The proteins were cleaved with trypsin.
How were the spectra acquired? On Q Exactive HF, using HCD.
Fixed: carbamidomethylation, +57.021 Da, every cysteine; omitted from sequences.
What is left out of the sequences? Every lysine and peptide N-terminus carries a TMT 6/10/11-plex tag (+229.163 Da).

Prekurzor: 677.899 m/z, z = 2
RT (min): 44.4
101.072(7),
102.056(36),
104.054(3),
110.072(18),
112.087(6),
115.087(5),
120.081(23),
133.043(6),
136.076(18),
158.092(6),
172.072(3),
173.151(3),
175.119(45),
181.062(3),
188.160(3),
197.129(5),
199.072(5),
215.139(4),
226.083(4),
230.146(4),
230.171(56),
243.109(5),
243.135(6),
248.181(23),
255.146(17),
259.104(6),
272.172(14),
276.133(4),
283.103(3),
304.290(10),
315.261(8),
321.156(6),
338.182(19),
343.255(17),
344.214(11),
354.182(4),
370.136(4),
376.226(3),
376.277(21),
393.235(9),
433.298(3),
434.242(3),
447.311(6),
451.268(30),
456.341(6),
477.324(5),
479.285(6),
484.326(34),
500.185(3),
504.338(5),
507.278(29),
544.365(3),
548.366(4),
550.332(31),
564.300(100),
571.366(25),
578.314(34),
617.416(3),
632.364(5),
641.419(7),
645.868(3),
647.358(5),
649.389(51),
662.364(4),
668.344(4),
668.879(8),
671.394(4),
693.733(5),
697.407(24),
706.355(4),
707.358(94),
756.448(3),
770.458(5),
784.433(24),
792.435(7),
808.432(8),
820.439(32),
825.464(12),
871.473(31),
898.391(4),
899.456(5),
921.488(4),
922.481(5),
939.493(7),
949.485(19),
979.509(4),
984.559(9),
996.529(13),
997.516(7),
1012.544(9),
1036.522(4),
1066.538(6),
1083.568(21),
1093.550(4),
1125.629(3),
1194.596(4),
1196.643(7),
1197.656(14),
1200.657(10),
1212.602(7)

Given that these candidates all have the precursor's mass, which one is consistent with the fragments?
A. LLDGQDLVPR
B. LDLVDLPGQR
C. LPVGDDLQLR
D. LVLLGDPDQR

Answer: A, LLDGQDLVPR. Ion types: b and y; matched: 12 for A, 5 for B, 3 for C and 3 for D.

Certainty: 0.99
Peak assignments: {"230.171": "intact tag", "175.119": "y1+", "484.326": "y4+", "871.473": "b6+", "571.366": "b3+", "784.433": "y7+", "343.255": "b1+", "255.146": "y2-NH3+", "272.172": "y2+", "1012.544": "y9+", "984.559": "b7+", "315.261": "a1+", "101.072": "Q immonium", "158.092": "y1-NH3+", "456.341": "b2+", "112.087": "R-NH3 immonium", "899.456": "y8+", "756.448": "b5+"}
Probably co-isolated: YNAELESGNQFVLYR (3+, m/z 678.02): y2+ 338.182, y3+ 451.268, b2+ 507.278, y4+ 550.332, b3+ 578.314, y5+ 697.407, b4+ 707.358, b5+ 820.439, y6+ 825.464, b6+ 949.485, y8+ 996.529, b7+ 1036.522, y10+ 1212.602